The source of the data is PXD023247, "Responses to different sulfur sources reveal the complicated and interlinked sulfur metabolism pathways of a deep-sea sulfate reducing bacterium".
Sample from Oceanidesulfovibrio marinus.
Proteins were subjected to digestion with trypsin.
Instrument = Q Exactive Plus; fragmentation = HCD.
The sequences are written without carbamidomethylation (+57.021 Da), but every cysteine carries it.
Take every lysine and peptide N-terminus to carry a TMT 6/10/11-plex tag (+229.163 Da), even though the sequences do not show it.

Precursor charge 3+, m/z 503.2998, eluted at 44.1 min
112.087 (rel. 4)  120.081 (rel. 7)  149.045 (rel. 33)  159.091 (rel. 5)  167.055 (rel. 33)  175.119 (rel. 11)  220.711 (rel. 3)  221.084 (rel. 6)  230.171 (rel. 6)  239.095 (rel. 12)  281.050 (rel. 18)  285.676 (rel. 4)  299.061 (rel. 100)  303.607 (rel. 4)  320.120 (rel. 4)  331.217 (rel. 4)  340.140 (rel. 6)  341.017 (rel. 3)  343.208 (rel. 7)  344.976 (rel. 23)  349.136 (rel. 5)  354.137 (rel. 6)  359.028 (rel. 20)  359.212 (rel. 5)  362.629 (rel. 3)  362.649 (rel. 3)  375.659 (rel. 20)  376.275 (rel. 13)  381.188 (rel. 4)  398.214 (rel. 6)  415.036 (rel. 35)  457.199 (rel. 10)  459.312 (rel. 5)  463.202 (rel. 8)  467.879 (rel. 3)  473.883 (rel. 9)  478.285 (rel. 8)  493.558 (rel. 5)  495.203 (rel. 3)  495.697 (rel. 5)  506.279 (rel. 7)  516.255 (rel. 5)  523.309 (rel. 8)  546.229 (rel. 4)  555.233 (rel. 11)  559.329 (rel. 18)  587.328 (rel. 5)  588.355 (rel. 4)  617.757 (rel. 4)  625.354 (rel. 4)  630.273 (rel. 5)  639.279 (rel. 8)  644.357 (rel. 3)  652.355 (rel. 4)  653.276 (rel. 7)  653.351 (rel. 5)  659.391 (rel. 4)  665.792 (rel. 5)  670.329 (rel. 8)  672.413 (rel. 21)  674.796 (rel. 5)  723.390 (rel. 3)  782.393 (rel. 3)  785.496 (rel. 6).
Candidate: LTDILAEM(ox)K (90%)
Modifications: oxidation on M8; Molecular formula: C61[13C]8H120N12[15N]2O20S; Monoisotopic mass: 1506.8733 Da; Mass error: +2.8 ppm; Intensity explained: 16%; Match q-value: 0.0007; Organism: Oceanidesulfovibrio marinus; Observed mass: 1506.878 Da
Labelled peaks: 230.171 (intact tag), 376.275 (y1), 459.312 (y2-CH4SO), 506.279 (y2-NH3), 523.309 (y2), 559.329 (b3), 588.355 (y3-CH4SO), 652.355 (y3), 659.391 (y4-CH4SO), 672.413 (b4), 723.390 (y4), 785.496 (b5)